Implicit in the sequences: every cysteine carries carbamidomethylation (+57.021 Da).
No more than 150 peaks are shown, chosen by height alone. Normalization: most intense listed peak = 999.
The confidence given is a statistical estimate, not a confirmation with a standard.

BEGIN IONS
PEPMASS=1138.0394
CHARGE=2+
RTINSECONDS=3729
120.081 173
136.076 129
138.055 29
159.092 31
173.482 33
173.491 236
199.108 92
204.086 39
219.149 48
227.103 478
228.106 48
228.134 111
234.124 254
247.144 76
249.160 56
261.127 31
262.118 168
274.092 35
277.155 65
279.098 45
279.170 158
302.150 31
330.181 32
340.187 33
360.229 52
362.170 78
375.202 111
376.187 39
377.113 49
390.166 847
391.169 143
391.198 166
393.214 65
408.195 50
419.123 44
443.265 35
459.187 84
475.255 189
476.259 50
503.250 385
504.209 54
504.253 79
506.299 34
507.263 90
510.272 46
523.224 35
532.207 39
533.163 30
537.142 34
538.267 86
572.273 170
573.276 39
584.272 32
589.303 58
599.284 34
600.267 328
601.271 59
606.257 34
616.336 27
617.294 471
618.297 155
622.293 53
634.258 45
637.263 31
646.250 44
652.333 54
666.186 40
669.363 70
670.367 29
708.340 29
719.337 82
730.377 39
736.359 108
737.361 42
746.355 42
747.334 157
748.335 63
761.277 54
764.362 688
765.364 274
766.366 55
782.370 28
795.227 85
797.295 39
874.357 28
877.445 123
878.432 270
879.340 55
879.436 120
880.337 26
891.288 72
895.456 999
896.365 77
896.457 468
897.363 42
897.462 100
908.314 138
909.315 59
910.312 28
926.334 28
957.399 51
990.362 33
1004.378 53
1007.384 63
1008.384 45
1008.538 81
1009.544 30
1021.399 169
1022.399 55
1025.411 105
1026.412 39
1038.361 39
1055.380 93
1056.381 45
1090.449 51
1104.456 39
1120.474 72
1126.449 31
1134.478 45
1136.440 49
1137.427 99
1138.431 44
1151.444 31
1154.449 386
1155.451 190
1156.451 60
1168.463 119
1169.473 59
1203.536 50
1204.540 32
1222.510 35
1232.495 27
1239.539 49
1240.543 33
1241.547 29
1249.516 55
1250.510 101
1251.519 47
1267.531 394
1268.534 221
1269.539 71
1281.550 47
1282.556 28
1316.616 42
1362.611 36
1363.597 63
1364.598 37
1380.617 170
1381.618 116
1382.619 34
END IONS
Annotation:
120.081  imm F
136.076  imm Y
219.149  a(2)
247.144  b(2)
279.170  y(2)
340.187  int(IPE)
360.229  b(3)
375.202  y(3)-H2O
376.187  y(3)-NH3
377.113  int(M(ox)DN)
390.166  int(PEY)
391.169  int(PEY) M+1
391.198  int(YLN)
393.214  y(3)
408.195  int(FIM(ox))
419.123  int(CEE)
443.265  b(4)-CH4SO
503.250  int(IPEY)
504.253  int(IPEY) M+1
506.299  y(4)
507.263  b(4)
523.224  int(FIM(ox)D)
532.207  int(CEEL)
533.163  int(NCEE)
537.142  int(M(ox)DNC)
538.267  int(YLNF)
617.294  int(PEYLN)
618.297  int(PEYLN) M+1
622.293  b(5)
652.333  y(5)-NH3
669.363  y(5)
670.367  y(5) M+1
764.362  int(PEYLNF)
765.364  int(PEYLNF) M+1
766.366  int(PEYLNF) M+2
877.445  y(7)-H2O
878.432  y(7)-NH3
879.340  b(7)-NH3
879.436  y(7)-NH3 M+1
880.337  b(7)-NH3 M+1
895.456  y(7)
896.365  b(7)
896.457  y(7) M+1
897.363  b(7) M+1
897.462  y(7) M+2
1008.538  y(8)
1009.544  y(8) M+1
1025.411  b(8)
1026.412  b(8) M+1
1090.449  b(9)-CH4SO
1126.449  a(9)
1154.449  b(9)
1155.451  b(9) M+1
1156.451  b(9) M+2
1203.536  b(10)-CH4SO
1204.540  b(10)-CH4SO M+1
1239.539  a(10)
1240.543  a(10) M+1
1241.547  a(10) M+2
1249.516  b(10)-H2O
1250.510  b(10)-NH3
1251.519  b(10)-NH3 M+1
1267.531  b(10)
1268.534  b(10) M+1
1269.539  b(10) M+2
1316.616  b(11)-CH4SO
1362.611  b(11)-H2O
1363.597  b(11)-NH3
1364.598  b(11)-NH3 M+1
1380.617  b(11)
1381.618  b(11) M+1
1382.619  b(11) M+2
Interpretation: VFIM(ox)DNCEELIPEYLNFI
Conf.: 99%
Next best: nothing close
Mods: oxidation on M4; Chemical formula: C104H155N21O32S2; Calculated mass: 2274.0588 Da; Explained intensity: 63%; Cleavages seen: 13 of 17; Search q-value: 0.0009; Protein match: Heat shock protein HSP 90-alpha (HSP90AA1, P07900); Residues: 368-385; Cleavage: one end was not made by the enzyme

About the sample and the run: The sample under study is from Homo sapiens. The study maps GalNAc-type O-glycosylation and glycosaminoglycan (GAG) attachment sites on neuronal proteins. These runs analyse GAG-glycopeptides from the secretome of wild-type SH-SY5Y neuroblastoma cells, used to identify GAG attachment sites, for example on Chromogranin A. Sample conditions: strain: SH-SY5Y; material: conditioned culture medium (secretome); genotype: wild type; medium: serum-free RPMI. Protease: trypsin. Spectra from Orbitrap Fusion, fragmentation method HCD.